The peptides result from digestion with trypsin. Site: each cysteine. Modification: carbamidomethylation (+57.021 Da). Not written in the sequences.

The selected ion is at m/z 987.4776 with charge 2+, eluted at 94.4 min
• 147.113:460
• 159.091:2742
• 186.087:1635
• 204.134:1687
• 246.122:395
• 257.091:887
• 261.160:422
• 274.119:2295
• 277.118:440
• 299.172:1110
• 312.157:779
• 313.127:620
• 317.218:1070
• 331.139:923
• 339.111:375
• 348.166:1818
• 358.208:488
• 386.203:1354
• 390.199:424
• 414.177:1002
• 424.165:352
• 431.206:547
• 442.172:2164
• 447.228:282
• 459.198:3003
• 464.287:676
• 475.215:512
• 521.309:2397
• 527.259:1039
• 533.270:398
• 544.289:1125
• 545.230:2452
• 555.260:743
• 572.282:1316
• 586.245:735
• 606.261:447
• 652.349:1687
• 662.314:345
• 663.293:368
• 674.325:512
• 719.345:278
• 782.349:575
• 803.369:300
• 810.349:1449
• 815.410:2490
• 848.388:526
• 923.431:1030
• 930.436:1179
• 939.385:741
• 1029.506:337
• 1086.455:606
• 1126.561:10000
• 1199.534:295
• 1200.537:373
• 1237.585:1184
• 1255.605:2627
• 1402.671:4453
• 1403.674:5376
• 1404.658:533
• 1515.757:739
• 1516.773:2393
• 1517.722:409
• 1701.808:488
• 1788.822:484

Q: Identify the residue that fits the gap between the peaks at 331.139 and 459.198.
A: The gap comes to 128.059. The residue that fits is glutamine (Q), residue mass 128.059.

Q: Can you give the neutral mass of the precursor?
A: 1972.941 Da, found by subtracting 1.00728 from the m/z and multiplying the difference by 2.

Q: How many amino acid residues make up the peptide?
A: Residues: 17.

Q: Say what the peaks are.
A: 147.113 y1 +K, 204.134 y2 +G, 317.218 y3 +I, 464.287 y4 +F, 521.309 y5 +G, 652.349 y6 +M, 815.410 y7 +Y, 930.436 y8 +D, 1029.506 y9 +V, 1126.561 y10 +P, 1255.605 y11 +E, 1402.671 y12 +F, 1515.757 y13 +I, 274.119 b2 +WS, 331.139 b3 +G, 459.198 b4 +Q, 572.282 b5 +I, 719.345 b6 +F, 848.388 b7 +E, 1237.585 y11-H2O, 313.127 b3-H2O, 442.172 b4-NH3, 555.260 b5-NH3, 246.122 a2, 431.206 a4, 544.289 a5, 186.087 internal-GQ, 261.160 internal-IF, 277.118 internal-FE, 299.172 internal-GQI, 312.157 internal-PVD, 386.203 internal-SGQI, 390.199 internal-IFE, 475.215 internal-PVDY, 606.261 internal-PVDYM, 159.091 immonium W, 1403.674 y12 M+1

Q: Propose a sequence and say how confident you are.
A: WSGQIFEPVDYMGFIGK
Assignment confidence: very strong

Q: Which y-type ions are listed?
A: y1, y2, y3, y4, y5, y6, y7, y8, y9, y10, y11, y12 and y13.